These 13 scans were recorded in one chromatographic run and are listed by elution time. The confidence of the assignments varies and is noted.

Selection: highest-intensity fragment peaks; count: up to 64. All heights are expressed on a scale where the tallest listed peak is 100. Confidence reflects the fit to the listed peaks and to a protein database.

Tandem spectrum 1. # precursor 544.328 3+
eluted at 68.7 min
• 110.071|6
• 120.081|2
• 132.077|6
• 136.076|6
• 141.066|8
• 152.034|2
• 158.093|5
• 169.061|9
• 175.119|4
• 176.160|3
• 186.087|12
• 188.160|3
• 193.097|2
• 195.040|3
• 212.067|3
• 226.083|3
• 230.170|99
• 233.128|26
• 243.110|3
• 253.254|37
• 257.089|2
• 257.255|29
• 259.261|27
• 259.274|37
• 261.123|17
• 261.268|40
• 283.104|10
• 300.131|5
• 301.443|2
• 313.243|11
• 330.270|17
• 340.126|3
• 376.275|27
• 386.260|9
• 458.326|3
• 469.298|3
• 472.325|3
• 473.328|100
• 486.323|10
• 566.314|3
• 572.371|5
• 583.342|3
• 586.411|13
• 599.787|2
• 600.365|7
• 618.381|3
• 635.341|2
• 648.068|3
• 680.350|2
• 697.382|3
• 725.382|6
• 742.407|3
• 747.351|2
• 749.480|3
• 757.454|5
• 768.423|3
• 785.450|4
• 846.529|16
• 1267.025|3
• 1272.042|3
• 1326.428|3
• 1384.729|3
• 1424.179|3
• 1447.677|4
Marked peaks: y1 376.275, y2 473.328, y3 586.411, y4 749.480, y5 846.529, b2 186.087, b3 300.131, b5 785.450, b2-NH3 169.061, b3-NH3 283.104, b5-NH3 768.423, a2 158.093, a5 757.454, internal-NQK(tmt) 600.365, internal-K(tmt)PY 618.381, imm(Y) 136.076, intact tag 230.170
Interpretation: ANNQK(tmt)PYLPK(tmt), probability 0.99
Cleavages seen: 7 of 9
Observed mass: 1629.962 Da
Order not fixed by the main ion series: A1-N2, Q4-K5

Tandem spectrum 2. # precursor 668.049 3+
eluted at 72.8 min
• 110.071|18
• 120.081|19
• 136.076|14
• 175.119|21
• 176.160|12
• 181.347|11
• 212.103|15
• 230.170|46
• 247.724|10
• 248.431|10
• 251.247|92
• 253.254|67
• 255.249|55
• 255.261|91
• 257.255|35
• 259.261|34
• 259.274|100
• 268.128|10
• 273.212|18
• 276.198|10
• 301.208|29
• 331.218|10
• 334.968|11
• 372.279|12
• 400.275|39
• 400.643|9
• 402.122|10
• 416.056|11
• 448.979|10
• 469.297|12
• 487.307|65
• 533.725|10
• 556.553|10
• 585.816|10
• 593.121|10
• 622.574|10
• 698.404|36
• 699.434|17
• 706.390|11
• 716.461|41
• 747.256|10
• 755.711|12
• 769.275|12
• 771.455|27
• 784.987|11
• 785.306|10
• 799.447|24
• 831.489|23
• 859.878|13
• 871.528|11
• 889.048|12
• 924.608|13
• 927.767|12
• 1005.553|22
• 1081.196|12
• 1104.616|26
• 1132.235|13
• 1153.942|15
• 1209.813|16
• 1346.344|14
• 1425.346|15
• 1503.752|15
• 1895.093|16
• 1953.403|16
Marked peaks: y1 175.119, y4 716.461, y5 831.489, y7 1005.553, y8 1104.616, b1 301.208, b2 400.275, b3 487.307, b5 698.404, b6 799.447, y4-NH3 699.434, b3-H2O 469.297, a1 273.212, a2 372.279, a6 771.455, intact tag 230.170
Interpretation: (tmt)-AVSPNTVVSSN(deam)SK(tmt)PR, probability 0.99
Cleavages seen: 10 of 14
Observed mass: 2001.125 Da
Order not fixed by the main ion series: P4-N5, S12-P14

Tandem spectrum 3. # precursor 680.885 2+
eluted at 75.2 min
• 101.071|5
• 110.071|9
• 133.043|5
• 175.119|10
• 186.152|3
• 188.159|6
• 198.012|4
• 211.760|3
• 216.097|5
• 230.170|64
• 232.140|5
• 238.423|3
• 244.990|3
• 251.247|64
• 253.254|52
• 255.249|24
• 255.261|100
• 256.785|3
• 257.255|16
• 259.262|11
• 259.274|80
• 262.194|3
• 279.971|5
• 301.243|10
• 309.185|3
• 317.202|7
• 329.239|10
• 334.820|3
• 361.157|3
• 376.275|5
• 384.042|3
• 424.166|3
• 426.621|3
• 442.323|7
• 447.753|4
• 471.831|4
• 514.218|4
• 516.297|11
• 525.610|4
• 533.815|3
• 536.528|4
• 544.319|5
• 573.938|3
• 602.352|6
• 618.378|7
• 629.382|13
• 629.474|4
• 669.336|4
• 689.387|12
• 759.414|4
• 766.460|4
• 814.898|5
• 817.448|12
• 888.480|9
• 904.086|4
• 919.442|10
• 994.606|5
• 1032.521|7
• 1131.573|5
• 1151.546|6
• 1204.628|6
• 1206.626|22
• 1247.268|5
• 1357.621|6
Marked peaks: y1 175.119, y2 232.140, y5 544.319, y7 759.414, y8 919.442, y9 1032.521, b1 329.239, b2 442.323, b3 602.352, b4 689.387, b5 817.448, b6 888.480, a1 301.243, imm(Q) 101.071, imm(C(cam)) 133.043, intact tag 230.170
Interpretation: (tmt)-VIC(cam)SQAIQGR, probability 0.90
Cleavages seen: 8 of 9
Observed mass: 1359.755 Da
Order not fixed by the main ion series: I7-Q8

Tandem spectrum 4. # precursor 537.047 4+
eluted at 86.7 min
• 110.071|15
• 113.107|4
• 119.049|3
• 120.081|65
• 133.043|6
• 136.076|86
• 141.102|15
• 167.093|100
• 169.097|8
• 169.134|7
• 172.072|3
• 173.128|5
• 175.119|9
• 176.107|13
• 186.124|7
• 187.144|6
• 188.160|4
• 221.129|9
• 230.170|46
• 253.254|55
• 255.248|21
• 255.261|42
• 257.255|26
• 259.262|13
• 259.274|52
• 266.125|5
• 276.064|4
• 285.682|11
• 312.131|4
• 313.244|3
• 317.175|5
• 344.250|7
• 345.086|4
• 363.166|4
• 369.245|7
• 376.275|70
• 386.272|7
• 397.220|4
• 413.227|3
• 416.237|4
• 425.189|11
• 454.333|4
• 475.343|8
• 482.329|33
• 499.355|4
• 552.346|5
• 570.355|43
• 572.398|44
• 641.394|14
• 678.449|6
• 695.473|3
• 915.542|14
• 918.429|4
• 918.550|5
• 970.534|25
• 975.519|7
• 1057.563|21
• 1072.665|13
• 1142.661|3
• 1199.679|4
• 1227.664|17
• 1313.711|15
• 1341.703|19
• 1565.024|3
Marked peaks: y1 376.275, y2 570.355, y2^2 285.682, y3 641.394, y6 975.519, b1 386.272, b2 499.355, b4 695.473, b6 970.534, b7 1057.563, b9 1227.664, b10 1341.703, y2-H2O 552.346, b2-NH3 482.329, b4-NH3 678.449, a9 1199.679, a10 1313.711, imm(H) 110.071, imm(C(cam)) 133.043, imm(Y) 136.076, intact tag 230.170
Interpretation: (tmt)-RIPVC(cam)DSIGNYAH(cam)K(tmt), probability 0.90
Cleavages seen: 11 of 13
Observed mass: 2144.159 Da
Order not fixed by the main ion series: P3-V4, C5-D6

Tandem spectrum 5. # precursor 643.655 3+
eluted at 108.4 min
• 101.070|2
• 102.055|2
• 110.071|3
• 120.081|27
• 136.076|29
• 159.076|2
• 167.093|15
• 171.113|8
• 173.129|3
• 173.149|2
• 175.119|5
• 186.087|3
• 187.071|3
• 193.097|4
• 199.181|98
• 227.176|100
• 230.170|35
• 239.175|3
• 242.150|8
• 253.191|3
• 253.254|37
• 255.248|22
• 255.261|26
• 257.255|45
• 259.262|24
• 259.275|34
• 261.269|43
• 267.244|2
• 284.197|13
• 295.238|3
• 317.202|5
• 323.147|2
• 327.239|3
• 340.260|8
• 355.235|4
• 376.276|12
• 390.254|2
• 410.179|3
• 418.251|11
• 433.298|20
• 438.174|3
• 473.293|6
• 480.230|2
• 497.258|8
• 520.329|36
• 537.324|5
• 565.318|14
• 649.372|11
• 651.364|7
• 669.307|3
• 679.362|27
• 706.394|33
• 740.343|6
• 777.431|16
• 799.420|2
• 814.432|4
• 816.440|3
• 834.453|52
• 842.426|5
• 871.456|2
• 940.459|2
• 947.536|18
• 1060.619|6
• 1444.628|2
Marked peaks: y1 175.119, y3 497.258, y5 669.307, y6 740.343, y8 940.459, b1 317.202, b2 418.251, b3 565.318, b4 679.362, b5 842.426, y3-NH3 480.230, a2 390.254, a3 537.324, a4 651.364, a5 814.432, imm(Q) 101.070, imm(H) 110.071, imm(F) 120.081, imm(Y) 136.076, intact tag 230.170
Interpretation: (tmt)-STFNYFSIAGDH(cam)QR, probability 0.75
Observed mass: 1927.943 Da

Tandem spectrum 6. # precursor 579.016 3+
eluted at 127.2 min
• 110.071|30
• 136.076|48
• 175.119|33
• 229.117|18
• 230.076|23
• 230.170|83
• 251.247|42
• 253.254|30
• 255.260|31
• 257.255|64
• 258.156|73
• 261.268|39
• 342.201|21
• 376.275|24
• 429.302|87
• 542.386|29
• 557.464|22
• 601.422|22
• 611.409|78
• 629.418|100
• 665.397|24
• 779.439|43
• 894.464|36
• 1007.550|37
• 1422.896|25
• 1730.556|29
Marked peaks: y1 175.119, y5 665.397, y6 779.439, y7 894.464, y8 1007.550, b2 429.302, b3 542.386, b4 629.418, y2-H2O 258.156, b4-H2O 611.409, a4 601.422, internal-LD 229.117, internal-DN 230.076, imm(Y) 136.076, intact tag 230.170
Interpretation: K(tmt)ALSVLDNYLLTR, probability 0.98
Cleavages seen: 8 of 12
Observed mass: 1734.026 Da
Order not fixed by the main ion series: K1-A2, Y9-T12

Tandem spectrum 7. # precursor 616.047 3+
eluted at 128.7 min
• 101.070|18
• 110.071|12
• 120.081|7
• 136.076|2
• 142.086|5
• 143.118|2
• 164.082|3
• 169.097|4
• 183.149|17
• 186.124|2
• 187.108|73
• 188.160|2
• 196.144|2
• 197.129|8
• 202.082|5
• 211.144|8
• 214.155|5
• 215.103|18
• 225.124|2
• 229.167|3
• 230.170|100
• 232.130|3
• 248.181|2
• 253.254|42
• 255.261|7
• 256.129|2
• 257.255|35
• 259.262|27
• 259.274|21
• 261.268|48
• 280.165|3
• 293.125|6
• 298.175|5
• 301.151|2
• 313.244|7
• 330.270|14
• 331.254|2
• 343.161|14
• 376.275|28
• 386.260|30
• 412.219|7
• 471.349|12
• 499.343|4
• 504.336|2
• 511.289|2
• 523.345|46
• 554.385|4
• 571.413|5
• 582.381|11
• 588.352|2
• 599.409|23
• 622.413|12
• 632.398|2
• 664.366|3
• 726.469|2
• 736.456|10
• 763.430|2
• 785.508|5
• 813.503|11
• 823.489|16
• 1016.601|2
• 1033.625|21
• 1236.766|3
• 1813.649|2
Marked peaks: y1 376.275, y2 523.345, y3 622.413, y4 736.456, y5 823.489, y7 1033.625, b2 215.103, b3 343.161, b5 813.503, y7-NH3 1016.601, a2 187.108, a5 785.508, internal-PLS-H2O 280.165, internal-PLS 298.175, internal-SNV 301.151, internal-PLSN 412.219, internal-PLSNV 511.289, internal-QLK(tmt) 599.409, imm(Q) 101.070, imm(F) 120.081, intact tag 230.170
Interpretation: DVQLK(tmt)PLSNVFK(tmt), probability 0.99
Cleavages seen: 8 of 11
Observed mass: 1845.119 Da
Order not fixed by the main ion series: D1-V2, L4-K5, P6-L7

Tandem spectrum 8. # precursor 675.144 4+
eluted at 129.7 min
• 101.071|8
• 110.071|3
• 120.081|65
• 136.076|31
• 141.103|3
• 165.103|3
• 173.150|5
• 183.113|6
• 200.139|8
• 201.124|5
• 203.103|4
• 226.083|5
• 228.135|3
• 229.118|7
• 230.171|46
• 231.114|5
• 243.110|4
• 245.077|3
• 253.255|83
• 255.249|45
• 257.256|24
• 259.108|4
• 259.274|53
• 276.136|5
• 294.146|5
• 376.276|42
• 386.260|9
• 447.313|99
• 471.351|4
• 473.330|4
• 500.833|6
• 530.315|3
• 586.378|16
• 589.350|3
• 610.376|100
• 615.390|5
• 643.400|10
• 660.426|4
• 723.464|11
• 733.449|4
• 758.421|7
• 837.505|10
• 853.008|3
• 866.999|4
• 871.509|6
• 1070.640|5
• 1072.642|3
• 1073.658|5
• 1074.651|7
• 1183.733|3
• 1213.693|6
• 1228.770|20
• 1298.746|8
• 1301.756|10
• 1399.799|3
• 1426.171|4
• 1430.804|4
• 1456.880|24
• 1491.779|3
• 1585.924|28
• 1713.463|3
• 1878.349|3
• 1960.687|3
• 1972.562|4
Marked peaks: y1 376.276, y2 447.313, y3 610.376, y4 723.464, y5 837.505, b2 471.351, b3 586.378, b4 643.400, b5^2 500.833, b7 1228.770, b9 1456.880, b10 1585.924, b11^2 866.999, internal-NL-CO 200.139, internal-LD-CO 201.124, internal-NL 228.135, internal-LD 229.118, internal-QN 243.110, internal-DE 245.077, internal-FQ 276.136, internal-K(tmt)DG 530.315, imm(Q) 101.071, imm(F) 120.081, imm(Y) 136.076, intact tag 230.171
Interpretation: IK(tmt)DGK(tmt)LDIDEFQNLYAK(tmt), probability 0.99
Cleavages seen: 13 of 16
Observed mass: 2696.547 Da
Order not fixed by the main ion series: I1-K2, L6-D7, I8-D9

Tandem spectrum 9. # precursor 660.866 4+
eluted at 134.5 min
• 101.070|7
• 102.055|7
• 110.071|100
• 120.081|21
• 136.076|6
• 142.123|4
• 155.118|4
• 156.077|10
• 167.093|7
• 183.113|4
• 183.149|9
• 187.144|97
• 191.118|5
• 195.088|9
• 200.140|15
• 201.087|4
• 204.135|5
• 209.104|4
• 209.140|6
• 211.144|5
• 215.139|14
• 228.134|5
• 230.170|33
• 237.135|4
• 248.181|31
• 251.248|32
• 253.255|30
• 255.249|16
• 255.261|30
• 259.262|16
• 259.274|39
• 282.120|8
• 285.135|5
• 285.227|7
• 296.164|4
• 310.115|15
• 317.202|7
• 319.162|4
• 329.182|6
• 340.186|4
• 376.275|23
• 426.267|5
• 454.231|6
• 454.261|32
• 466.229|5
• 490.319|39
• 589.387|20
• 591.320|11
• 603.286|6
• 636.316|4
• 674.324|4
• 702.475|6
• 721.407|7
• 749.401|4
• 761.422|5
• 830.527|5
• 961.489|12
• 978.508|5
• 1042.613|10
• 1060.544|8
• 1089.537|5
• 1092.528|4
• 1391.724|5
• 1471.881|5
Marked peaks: y1 376.275, y2 490.319, y3 589.387, y4 702.475, y5 830.527, y7 1042.613, b16-NH3^2 961.489, internal-N(deam)GH 310.115, internal-LPDQ 454.231, imm(Q) 101.070, imm(H) 110.071, imm(F) 120.081, intact tag 230.170
Interpretation: (tmt)-TLNLN(deam)GHVGFDSLPDQLVNK(tmt), probability 0.55; else (tmt)-TLN(deam)LNGHVGFDSLPDQLVNK(tmt), probability 0.05
Observed mass: 2639.435 Da

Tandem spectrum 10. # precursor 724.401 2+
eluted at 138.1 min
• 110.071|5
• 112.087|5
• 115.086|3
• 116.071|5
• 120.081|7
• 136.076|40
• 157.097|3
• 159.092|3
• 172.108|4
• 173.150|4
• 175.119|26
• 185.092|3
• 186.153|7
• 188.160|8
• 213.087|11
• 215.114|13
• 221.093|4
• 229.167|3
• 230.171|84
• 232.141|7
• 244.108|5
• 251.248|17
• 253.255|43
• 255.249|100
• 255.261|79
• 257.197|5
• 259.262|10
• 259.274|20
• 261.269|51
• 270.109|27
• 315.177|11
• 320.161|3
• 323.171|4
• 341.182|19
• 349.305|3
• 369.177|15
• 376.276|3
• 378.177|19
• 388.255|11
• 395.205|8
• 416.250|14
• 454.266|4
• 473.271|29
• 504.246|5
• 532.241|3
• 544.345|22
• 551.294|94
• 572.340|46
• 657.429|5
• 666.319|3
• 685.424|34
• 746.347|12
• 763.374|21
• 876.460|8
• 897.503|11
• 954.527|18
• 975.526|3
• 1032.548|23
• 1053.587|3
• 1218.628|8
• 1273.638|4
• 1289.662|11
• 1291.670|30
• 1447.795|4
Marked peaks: y1 175.119, y2 232.141, y3 395.205, y5 551.294, y6 666.319, y7 763.374, y8 876.460, y9 975.526, y10 1032.548, b1 416.250, b2 473.271, b3 572.340, b4 685.424, b6 897.503, b7 954.527, b8 1053.587, y2-NH3 215.114, y3-NH3 378.177, y7-NH3 746.347, a1 388.255, a3 544.345, a4 657.429, prec 1447.795, internal-GV 157.097, internal-PD-CO 185.092, internal-PD 213.087, internal-YG 221.093, internal-PDG 270.109, internal-GVY 320.161, internal-PDGV 369.177, internal-PDGVY 532.241, imm(R-NH3) 112.087, imm(Y) 136.076, imm(W) 159.092, intact tag 230.171
Interpretation: (tmt)-WGVLPDGVYGR, probability 0.75
Observed mass: 1446.787 Da

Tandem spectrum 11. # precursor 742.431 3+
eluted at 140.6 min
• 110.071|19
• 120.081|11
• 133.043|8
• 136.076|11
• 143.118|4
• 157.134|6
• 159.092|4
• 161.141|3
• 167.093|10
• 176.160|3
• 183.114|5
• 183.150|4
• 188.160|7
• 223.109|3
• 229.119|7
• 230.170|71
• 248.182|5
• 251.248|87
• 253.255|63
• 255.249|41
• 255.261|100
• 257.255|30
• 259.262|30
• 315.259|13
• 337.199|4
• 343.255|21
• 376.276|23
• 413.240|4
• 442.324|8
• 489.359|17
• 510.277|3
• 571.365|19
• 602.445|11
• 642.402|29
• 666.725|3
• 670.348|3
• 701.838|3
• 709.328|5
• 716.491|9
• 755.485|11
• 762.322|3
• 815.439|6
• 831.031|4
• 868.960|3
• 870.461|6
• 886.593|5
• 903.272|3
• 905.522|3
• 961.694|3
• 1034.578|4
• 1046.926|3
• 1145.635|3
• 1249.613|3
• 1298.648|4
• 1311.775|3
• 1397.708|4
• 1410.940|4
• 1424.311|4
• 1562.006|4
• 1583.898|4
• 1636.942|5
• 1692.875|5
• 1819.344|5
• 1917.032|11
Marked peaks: y1 376.276, y2 489.359, y3 602.445, y4 716.491, y6 886.593, b1 343.255, b2 442.324, b3 571.365, b4 642.402, b5 755.485, b9^2 670.348, b13^2 868.960, a1 315.259, internal-VEAL 413.240, imm(H) 110.071, imm(C(cam)) 133.043, intact tag 230.170
Interpretation: (tmt)-LVEALC(cam)TEH(cam)GINLLK(tmt), probability 0.65; else (tmt)-LVEALC(cam)TE(cam)HGINLLK(tmt), probability 0.10
Observed mass: 2224.271 Da

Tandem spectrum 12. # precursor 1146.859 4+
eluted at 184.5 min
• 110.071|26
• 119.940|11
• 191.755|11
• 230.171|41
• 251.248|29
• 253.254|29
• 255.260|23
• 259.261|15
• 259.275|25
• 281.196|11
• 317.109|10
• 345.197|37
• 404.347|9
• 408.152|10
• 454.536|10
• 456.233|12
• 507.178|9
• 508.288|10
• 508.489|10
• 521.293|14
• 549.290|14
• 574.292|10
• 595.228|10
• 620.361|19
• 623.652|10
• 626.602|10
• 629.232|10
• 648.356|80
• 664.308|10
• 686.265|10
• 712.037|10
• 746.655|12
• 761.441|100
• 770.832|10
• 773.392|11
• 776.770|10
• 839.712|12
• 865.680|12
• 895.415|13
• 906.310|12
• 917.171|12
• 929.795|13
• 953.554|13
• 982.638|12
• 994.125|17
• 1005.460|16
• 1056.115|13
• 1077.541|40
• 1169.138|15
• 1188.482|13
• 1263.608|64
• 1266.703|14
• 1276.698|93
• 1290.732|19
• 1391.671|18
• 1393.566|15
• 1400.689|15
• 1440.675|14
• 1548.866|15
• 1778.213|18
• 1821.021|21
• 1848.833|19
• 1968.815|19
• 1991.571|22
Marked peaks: y4 456.233, y12 1276.698, b1 345.197, b3 549.290, b4 648.356, b5 761.441, b8 1077.541, b10 1263.608, b11 1391.671, a3 521.293, a4 620.361, internal-SND 317.109, imm(H) 110.071, intact tag 230.171
Interpretation: (tmt)-N(deam)GFVISNDADQTNVSNIYAIGDILEGK(tmt)PELTPVAIHSGR, probability 0.60
Observed mass: 4583.407 Da

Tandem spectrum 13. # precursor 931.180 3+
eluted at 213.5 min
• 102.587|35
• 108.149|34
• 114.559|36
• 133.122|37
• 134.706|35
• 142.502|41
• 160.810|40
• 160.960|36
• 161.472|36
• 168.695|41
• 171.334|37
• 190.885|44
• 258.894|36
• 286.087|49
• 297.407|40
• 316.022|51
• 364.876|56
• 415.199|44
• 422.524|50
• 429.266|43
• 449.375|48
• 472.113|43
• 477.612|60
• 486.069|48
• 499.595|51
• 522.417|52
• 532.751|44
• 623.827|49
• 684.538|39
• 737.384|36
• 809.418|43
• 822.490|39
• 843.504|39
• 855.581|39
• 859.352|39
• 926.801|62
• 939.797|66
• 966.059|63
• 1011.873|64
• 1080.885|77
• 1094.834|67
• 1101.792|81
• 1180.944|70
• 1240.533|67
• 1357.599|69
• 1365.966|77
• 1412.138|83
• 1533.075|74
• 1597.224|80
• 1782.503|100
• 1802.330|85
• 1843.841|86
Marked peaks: y4 822.490, b2 429.266
Interpretation: (tmt)-AQPIRWSHWLLSYTWM(ox)LK(tmt) picked at isotope +1, probability 0.30; else (tmt)-SK(tmt)ELNGGM(ox)THVSSSDVQIAK(tmt), probability 0.25
Observed mass: 2790.518 Da (M+1 peak)

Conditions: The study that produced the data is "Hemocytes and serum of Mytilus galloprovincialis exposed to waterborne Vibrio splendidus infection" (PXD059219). The sample was prepared from Mytilus galloprovincialis. The sample was digested using trypsin. The peptides were measured on LTQ Orbitrap Elite.